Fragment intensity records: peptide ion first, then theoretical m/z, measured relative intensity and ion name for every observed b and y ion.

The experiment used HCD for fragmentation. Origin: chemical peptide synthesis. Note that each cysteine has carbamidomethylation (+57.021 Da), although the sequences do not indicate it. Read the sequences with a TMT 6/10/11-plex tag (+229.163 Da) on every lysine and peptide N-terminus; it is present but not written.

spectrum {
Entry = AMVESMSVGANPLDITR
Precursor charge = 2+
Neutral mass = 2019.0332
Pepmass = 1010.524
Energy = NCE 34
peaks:
[175.119,29] [y1]
[276.167,9] [y2]
[301.207,51] [b1]
[389.251,100] [y3]
[432.248,70] [b2]
[504.278,11] [y4]
[531.316,44] [b3]
[660.359,50] [b4]
[714.414,39] [y6]
[747.391,35] [b5]
[828.457,15] [y7]
[860.424,9] [y16++]
[878.431,23] [b6]
[899.495,6] [y8]
[956.516,36] [y9]
[965.463,37] [b7]
[1055.584,16] [y10]
[1064.532,21] [b8]
[1121.553,17] [b9]
[1142.616,26] [y11]
[1192.590,21] [b10]
[1273.657,11] [y12]
[1306.633,27] [b11]
[1360.689,40] [y13]
[1489.732,34] [y14]
[1588.800,17] [y15]
[1631.797,11] [b14]
[1719.840,10] [y16]
[1845.929,5] [b16]
}

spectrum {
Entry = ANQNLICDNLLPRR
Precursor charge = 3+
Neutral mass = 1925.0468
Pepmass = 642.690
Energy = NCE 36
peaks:
[175.119,56] [y1]
[214.640,16] [y3++]
[271.182,9] [y4++]
[301.207,13] [b1]
[327.724,6] [y5++]
[331.220,2] [y2]
[384.746,90] [y6++]
[415.250,16] [b2]
[428.273,28] [y3]
[541.357,10] [y4]
[543.309,43] [b3]
[578.816,6] [y9++]
[635.358,4] [y10++]
[654.441,4] [y5]
[657.352,100] [b4]
[692.380,4] [y11++]
[756.409,3] [y12++]
[768.484,18] [y6]
[770.436,71] [b5]
[813.431,9] [y13++]
[876.475,18] [b13++]
[883.511,41] [y7]
[1043.551,23] [b7]
[1156.625,5] [y9]
[1158.578,28] [b8]
[1272.620,8] [b9]
[1385.704,4] [b10]
[1498.789,2] [b11]
}

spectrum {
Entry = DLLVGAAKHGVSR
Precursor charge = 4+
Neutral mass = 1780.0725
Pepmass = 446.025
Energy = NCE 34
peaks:
[175.119,5] [y1]
[262.151,1] [y2]
[278.154,8] [y5++]
[304.857,2] [y6+++]
[328.536,3] [y7+++]
[345.197,13] [b1]
[352.215,3] [y8+++]
[361.219,2] [y3]
[371.223,9] [y9+++]
[404.245,7] [y10+++]
[418.241,16] [y4]
[456.782,10] [y6++]
[458.281,50] [b2]
[474.294,1] [b10+++]
[492.301,15] [y7++]
[527.820,13] [y8++]
[555.300,10] [y5]
[556.330,100] [y9++]
[571.365,57] [b3]
[605.865,26] [y10++]
[613.897,9] [b8++]
[662.407,1] [y11++]
[670.434,4] [b4]
[727.455,6] [b5]
[798.492,2] [b6]
}

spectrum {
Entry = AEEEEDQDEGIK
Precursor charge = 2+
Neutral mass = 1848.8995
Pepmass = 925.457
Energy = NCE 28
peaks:
[301.207,30] [b1]
[376.276,79] [y1]
[430.250,32] [b2]
[489.360,13] [y2]
[546.381,58] [y3]
[559.292,27] [b3]
[675.424,100] [y4]
[688.335,31] [b4]
[790.451,13] [y5]
[817.378,29] [b5]
[918.509,77] [y6]
[932.405,99] [b6]
[1033.536,19] [y7]
[1060.463,13] [b7]
[1162.579,18] [y8]
[1175.490,78] [b8]
[1291.621,22] [y9]
[1304.533,35] [b9]
[1361.554,18] [b10]
[1420.664,15] [y10]
[1474.638,34] [b11]
[1549.707,12] [y11]
}

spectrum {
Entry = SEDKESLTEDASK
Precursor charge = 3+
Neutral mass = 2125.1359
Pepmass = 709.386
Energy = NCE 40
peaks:
[317.202,19] [b1]
[376.276,45] [y1]
[446.245,22] [b2]
[459.768,10] [b4++]
[463.308,43] [y2]
[524.290,37] [b5++]
[534.345,100] [y3]
[561.272,94] [b3]
[567.806,47] [b6++]
[624.348,21] [b7++]
[649.372,37] [y4]
[674.872,12] [b8++]
[739.393,12] [b9++]
[778.414,22] [y5]
[783.443,25] [y10++]
[796.906,55] [b10++]
[832.425,9] [b11++]
[840.956,4] [y11++]
[875.941,4] [b12++]
[879.462,30] [y6]
[905.478,4] [y12++]
[918.530,4] [b4]
[992.546,9] [y7]
[1047.572,6] [b5]
[1079.578,13] [y8]
[1134.604,4] [b6]
[1208.621,6] [y9]
[1247.688,3] [b7]
[1348.736,1] [b8]
[1477.779,2] [b9]
[1592.806,4] [b10]
}

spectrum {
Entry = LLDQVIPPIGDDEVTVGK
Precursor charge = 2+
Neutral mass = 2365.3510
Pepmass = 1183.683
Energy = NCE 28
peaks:
[343.254,4] [b1]
[376.276,3] [y1]
[433.297,10] [y2]
[456.338,4] [b2]
[532.366,2] [y3]
[571.365,22] [b3]
[633.413,5] [y4]
[699.424,8] [b4]
[728.398,8] [y12++]
[732.482,2] [y5]
[798.492,30] [b5]
[861.524,5] [y6]
[911.576,100] [b6]
[976.551,5] [y7]
[1008.629,2] [b7]
[1148.600,6] [y9]
[1218.766,3] [b9]
[1261.684,1] [y10]
[1358.736,4] [y11]
[1390.814,2] [b11]
[1455.789,54] [y12]
[1505.841,1] [b12]
[1568.873,6] [y13]
[1796.000,2] [y15]
}